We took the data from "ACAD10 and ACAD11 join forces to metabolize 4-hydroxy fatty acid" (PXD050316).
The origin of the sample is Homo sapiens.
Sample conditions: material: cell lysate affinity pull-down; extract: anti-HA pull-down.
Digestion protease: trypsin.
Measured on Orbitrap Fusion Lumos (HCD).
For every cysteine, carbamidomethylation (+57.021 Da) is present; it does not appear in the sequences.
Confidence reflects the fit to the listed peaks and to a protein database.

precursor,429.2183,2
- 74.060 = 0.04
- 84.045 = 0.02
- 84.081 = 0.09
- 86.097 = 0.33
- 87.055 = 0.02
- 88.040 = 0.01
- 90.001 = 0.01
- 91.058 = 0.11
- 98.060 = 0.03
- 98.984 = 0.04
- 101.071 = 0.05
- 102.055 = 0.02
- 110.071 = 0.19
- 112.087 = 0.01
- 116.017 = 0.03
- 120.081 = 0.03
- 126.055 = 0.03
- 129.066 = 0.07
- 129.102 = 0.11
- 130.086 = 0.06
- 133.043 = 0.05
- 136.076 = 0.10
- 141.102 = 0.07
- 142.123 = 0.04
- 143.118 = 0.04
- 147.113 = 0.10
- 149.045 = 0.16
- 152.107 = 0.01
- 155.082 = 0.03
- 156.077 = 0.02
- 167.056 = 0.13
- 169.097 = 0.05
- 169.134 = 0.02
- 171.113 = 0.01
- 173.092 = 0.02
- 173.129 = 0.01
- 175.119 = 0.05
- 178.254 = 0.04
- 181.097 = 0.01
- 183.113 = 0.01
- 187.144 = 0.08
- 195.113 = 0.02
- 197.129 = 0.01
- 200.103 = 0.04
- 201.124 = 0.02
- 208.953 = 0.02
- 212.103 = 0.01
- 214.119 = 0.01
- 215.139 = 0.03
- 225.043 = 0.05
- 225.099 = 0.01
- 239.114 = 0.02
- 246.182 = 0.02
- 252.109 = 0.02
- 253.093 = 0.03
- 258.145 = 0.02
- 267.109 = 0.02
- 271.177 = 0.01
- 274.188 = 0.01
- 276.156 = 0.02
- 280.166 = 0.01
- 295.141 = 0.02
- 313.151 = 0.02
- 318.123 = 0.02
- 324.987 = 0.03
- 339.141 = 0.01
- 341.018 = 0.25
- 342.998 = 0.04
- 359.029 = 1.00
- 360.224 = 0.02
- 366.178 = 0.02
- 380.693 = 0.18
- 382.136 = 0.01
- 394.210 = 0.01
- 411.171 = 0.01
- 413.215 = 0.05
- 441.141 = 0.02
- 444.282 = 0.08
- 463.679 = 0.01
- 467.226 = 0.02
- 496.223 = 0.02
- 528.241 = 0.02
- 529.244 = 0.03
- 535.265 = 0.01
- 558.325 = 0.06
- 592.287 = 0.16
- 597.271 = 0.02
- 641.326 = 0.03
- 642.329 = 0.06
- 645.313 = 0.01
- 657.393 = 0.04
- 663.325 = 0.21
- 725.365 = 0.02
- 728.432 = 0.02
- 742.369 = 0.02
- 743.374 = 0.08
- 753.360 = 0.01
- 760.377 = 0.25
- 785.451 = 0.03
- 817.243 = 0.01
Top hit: PPAGSICR - firm, 99%
Elemental formula: C35H60N12O11S; Calculated monoisotopic mass: 856.4225 Da; Precursor mass error: -0.6 ppm; Matched intensity: 24%; Bond coverage: 5 of 7; Protein match: Ribosomal RNA processing protein 1 homolog A (RRP1, P56182); Taxon: Homo sapiens; Measured neutral mass: 856.422 Da
Labelled peaks: 86.097: imm(L/I), 760.377: y7, 663.325: y6, 380.693: y7²⁺, 592.287: y5, 133.043: imm(C(cam)), 175.119: y1, 742.369: y7-H2O, 318.123: y2-NH3, 258.145: int(GSI), 195.113: b2, 313.151: int(PAGS), 112.087: imm(R-NH3), 535.265: y4, 645.313: y6-H2O